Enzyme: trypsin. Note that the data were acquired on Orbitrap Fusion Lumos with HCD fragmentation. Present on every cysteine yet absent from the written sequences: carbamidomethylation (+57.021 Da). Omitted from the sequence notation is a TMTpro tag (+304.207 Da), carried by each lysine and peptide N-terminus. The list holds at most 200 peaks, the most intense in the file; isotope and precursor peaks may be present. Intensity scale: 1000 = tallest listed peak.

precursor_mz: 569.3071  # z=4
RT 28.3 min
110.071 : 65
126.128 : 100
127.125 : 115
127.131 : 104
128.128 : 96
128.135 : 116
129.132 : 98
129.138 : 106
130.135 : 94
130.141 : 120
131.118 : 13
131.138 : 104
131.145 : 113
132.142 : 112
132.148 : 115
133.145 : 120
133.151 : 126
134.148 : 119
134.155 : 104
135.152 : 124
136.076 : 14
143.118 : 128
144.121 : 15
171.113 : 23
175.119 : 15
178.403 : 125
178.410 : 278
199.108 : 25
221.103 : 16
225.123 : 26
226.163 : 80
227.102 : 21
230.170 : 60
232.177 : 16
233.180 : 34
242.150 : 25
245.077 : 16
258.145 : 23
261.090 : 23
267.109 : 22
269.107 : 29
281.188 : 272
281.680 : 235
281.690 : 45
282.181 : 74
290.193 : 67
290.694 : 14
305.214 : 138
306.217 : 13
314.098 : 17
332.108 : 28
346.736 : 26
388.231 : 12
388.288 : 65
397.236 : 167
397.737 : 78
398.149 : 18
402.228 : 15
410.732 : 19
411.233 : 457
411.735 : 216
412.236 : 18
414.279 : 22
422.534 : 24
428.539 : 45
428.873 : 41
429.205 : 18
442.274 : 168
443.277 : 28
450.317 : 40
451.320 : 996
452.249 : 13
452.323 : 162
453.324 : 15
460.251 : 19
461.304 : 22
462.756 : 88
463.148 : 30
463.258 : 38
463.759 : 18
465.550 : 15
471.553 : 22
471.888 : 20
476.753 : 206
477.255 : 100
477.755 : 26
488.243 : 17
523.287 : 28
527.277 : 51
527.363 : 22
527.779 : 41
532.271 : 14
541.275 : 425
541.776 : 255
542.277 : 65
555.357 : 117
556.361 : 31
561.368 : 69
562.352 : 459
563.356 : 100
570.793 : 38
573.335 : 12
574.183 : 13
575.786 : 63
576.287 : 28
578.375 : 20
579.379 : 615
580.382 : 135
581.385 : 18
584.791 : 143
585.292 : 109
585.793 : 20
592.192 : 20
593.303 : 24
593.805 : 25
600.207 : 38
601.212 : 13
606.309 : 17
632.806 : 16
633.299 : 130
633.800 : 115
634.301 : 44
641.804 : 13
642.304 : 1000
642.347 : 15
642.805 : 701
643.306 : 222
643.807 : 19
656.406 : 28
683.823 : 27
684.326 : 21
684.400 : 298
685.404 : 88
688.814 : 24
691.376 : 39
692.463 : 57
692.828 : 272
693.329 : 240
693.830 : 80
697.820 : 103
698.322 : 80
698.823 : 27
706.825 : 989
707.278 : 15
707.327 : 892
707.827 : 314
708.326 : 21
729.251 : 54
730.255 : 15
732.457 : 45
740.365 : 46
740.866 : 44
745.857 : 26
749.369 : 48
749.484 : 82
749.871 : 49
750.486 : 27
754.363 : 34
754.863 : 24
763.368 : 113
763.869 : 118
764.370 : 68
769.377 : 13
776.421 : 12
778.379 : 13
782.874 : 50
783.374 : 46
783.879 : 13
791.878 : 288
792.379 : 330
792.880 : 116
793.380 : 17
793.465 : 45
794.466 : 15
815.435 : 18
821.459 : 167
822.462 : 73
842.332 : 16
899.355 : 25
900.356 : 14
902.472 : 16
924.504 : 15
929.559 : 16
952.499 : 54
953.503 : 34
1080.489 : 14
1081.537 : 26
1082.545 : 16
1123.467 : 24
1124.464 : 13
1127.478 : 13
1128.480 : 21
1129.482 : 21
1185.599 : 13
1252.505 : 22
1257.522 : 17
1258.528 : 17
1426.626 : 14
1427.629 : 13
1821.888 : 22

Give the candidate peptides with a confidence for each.
  HIEHMESDELGLQK - 99%

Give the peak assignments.
451.320: y1, 226.163: y1^2, 579.379: y2, 290.193: y2^2, 692.463: y3, 346.736: y3^2, 749.484: y4, 442.274: b1, 555.357: b2, 684.400: b3, 821.459: b4, 411.233: b4^2, 952.499: b5, 476.753: b5^2, 1081.537: b6, 541.275: b6^2, 584.791: b7^2, 642.304: b8^2, 428.539: b8^3, 706.825: b9^2, 471.553: b9^3, 763.368: b10^2, 791.878: b11^2, 561.368: y2-H2O, 562.352: y2-NH3, 281.680: y2-NH3^2, 732.457: y4-NH3, 402.228: b4-H2O^2, 532.271: b6-H2O^2, 575.786: b7-H2O^2, 633.299: b8-H2O^2, 697.820: b9-H2O^2, 754.363: b10-H2O^2, 782.874: b11-H2O^2, 414.279: a1, 527.363: a2, 656.406: a3, 793.465: a4, 924.504: a5, 143.118: int. LG-CO, 171.113: int. LG, 242.150: int. LQ, 245.077: int. DE, 261.090: int. ME, 267.109: int. EH, 269.107: int. HM, 314.098: int. ESD-H2O, 332.108: int. ESD, 398.149: int. EHM, 463.148: int. MESD, 110.071: imm H, 305.214: intact tag, 126.128: reporter, 127.125: reporter, 127.131: reporter, 128.128: reporter, 128.135: reporter, 129.132: reporter, 129.138: reporter, 130.135: reporter, 130.141: reporter, 131.138: reporter, 131.145: reporter, 132.142: reporter, 132.148: reporter, 133.145: reporter, 133.151: reporter, 134.148: reporter, 134.155: reporter, 135.152: reporter, 144.121: int. LG-CO isotope, 282.181: y2-NH3^2 isotope, 290.694: y2^2 isotope, 306.217: intact tag isotope, 411.735: b4^2 isotope, 412.236: b4^2 2nd isotope, 428.873: b8^3 isotope, 429.205: b8^3 2nd isotope, 443.277: b1 isotope, 452.323: y1 isotope, 453.324: y1 2nd isotope, 471.888: b9^3 isotope, 477.255: b5^2 isotope, 477.755: b5^2 2nd isotope, 541.776: b6^2 isotope, 542.277: b6^2 2nd isotope, 556.361: b2 isotope, 563.356: y2-NH3 isotope, 576.287: b7-H2O^2 isotope, 580.382: y2 isotope, 581.385: y2 2nd isotope, 585.292: b7^2 isotope, 585.793: b7^2 2nd isotope, 633.800: b8-H2O^2 isotope, 634.301: b8-H2O^2 2nd isotope, 642.805: b8^2 isotope, 643.306: b8^2 2nd isotope, 643.807: b8^2 3rd isotope, 685.404: b3 isotope, 698.322: b9-H2O^2 isotope, 698.823: b9-H2O^2 2nd isotope, 707.327: b9^2 isotope, 707.827: b9^2 2nd isotope, 708.326: b9^2 3rd isotope, 750.486: y4 isotope, 754.863: b10-H2O^2 isotope, 763.869: b10^2 isotope, 764.370: b10^2 2nd isotope, 783.374: b11-H2O^2 isotope, 783.879: b11-H2O^2 2nd isotope, 792.379: b11^2 isotope, 792.880: b11^2 2nd isotope, 793.380: b11^2 3rd isotope, 794.466: a4 isotope, 822.462: b4 isotope, 953.503: b5 isotope, 1082.545: b6 isotope

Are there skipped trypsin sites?
No site was missed.